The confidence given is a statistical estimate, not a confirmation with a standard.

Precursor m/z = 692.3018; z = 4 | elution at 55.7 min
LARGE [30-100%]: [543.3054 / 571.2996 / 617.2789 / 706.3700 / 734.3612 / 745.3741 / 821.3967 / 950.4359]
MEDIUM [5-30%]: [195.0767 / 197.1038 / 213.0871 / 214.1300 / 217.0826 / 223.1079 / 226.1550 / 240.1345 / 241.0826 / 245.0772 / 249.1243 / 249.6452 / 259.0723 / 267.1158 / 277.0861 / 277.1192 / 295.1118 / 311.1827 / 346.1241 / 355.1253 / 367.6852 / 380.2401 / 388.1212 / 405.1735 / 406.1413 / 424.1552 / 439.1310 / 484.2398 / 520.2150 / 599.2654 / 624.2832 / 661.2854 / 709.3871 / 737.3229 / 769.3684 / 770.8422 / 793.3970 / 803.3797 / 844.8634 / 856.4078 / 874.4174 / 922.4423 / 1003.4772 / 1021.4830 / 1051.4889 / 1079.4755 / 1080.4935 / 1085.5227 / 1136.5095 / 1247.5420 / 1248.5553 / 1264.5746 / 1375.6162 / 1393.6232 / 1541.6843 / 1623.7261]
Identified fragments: 617.2789 [y5], 571.2996 [b5], 543.3054 [a5], 734.3612 [b6], 706.3700 [a6], 950.4359 [b8], 821.3967 [b7], 745.3741 [y6], 1136.5095 [y9], 197.1038 [b2-NH3], 214.1300 [b2], 1375.6162 [y11-H2O], 1079.4755 [b9], 922.4423 [a8], 226.1550 [internal KP], 1393.6232 [y11], 277.1192 [internal FE], 1021.4830 [y8], 803.3797 [b7-H2O], 874.4174 [y7], 217.0826 [internal SE], 1264.5746 [y10], 1248.5553 [y10-NH3 13C], 311.1827 [b3], 1247.5420 [y10-NH3], 259.0723 [internal EM(+15.99)-H2O], 770.8422 [y12++], 249.1243 [internal FE-CO], 1623.7261 [y13-CH4SO], 245.0772 [y2-H2O], 277.0861 [internal EM(+15.99)], 484.2398 [internal PKEE], 856.4078 [y7-H2O], 424.1552 [internal EM(+15.99)F], 793.3970 [a7], 295.1118 [internal M(+15.99)F], 406.1413 [internal EM(+15.99)F-H2O], 599.2654 [y5-H2O], 1003.4772 [y8-H2O], 367.6852 [b6++], 346.1241 [internal SEE], 1051.4889 [a9], 267.1158 [internal M(+15.99)F-CO]
Best candidate: GRPPYYSEEM(+15.99)FEQDFEKPKEED [firm]
Formula: C122H172N28O44S; Error: -0.8 ppm; Intensity explained: 82%; Bonds covered: 15 of 21

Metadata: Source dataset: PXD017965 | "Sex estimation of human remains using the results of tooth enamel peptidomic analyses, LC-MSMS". This sample is of Homo sapiens origin. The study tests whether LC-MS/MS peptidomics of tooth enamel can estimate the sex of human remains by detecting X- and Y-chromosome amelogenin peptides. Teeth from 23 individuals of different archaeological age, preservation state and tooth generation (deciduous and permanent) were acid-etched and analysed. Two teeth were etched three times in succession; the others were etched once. Recorded for this sample: material: tooth enamel (archaeological remains). Digestion: none; peptides measured without protease treatment. Tandem mass spectra were obtained on Q Exactive.